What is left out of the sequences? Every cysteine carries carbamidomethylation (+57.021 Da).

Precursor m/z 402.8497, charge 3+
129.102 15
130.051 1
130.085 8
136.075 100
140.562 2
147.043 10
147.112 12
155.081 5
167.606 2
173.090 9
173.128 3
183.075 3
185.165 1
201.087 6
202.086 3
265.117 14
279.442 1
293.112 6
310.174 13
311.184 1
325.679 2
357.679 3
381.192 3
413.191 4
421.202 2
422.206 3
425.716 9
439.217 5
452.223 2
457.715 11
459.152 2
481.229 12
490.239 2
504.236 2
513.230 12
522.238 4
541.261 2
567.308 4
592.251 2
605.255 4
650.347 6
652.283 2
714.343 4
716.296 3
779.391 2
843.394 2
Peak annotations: y_1-H2O+ at 129.102; y_1-NH3+ at 130.085; immonium Y at 136.075; y_1+ at 147.112; int EA-CO at 173.090; int EA-H2O at 183.075; int EA at 201.087; a_2+ at 265.117; b_2+ at 293.112; y_2+ at 310.174; y_5-CH4SO++ at 325.679; y_5++ at 357.679; y_6-H2O++ at 413.191; y_3-H2O+ at 421.202; y_7-CH4SO++ at 425.716; y_3+ at 439.217; y_7++ at 457.715; y_8-CH4SO++ at 490.239; y_8-H2O++ at 513.230; y_8++ at 522.238; y_4+ at 567.308; y_5-CH4SO+ at 650.347; y_5+ at 714.343; y_6-CH4SO+ at 779.391; y_6+ at 843.394
Peptide call: YEAEM(ox)KEYK - confident, 99%
Error: -0.1 ppm | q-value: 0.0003 | Protein: FACT complex subunit ssrp1-B (hmg-3, O01683) | Location: 619-627 | Taxon: Caenorhabditis elegans | Observed mass: 1205.527 Da | Residues whose order the peaks leave open: none

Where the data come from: Source organism: Caenorhabditis elegans. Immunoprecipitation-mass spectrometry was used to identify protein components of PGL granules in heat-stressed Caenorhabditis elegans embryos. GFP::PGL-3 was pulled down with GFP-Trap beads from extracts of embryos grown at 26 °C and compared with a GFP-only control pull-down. Recorded for this sample: material: embryos; treatment: heat stress (26 °C); extract: GFP-Trap immunoprecipitation. Enzyme: trypsin. Mass spectrometer Orbitrap Exploris 480, fragmentation HCD.